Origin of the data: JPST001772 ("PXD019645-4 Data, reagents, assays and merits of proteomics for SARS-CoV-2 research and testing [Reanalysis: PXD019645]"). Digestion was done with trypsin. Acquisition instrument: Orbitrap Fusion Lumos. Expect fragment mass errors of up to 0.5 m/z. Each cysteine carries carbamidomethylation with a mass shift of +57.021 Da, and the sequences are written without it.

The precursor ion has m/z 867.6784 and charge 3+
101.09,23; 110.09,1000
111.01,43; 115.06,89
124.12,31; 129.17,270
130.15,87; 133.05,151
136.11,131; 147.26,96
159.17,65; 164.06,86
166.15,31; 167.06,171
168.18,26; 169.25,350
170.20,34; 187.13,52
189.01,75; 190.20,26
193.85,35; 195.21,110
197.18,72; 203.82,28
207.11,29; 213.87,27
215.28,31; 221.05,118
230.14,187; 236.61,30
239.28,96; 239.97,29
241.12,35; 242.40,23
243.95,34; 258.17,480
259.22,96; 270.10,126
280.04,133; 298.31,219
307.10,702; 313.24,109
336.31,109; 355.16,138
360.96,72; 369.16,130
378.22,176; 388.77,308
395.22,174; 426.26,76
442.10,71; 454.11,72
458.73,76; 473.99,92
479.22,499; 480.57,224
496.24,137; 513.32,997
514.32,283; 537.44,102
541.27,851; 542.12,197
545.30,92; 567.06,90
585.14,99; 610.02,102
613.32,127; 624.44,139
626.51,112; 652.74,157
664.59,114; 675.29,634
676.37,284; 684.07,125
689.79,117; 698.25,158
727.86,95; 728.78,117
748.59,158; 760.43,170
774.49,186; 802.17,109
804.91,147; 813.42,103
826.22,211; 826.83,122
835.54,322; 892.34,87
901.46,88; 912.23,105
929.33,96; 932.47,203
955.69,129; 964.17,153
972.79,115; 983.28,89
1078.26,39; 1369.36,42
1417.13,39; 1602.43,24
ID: ADCGHPCMAPCHTSSPCPVTACK
Est. probability: 99%
Elemental formula: C102H161N33O35S6
Mass error: -0.9 ppm
Matched intensity: 38%
Cleavages seen: 11 of 22
Order not fixed by the main ion series: A1-D2, C3-H5, P6-M8, A9-H12, P16-C17, P18-V19
Ion assignments: 110.09 imm. H | 129.17 y1-H2O | 147.26 y1 | 159.17 a2 | 187.13 b2 | 307.10 y2 | 378.22 y3 | 479.22 y4 | 541.27 b5 | 542.12 b5 isotope | 675.29 y6 | 676.37 y6 isotope | 698.25 b12 2+ | 748.59 b13 2+ | 835.54 b15 2+ or y7 | 929.33 b8 | 932.47 y8 | 964.17 b17 2+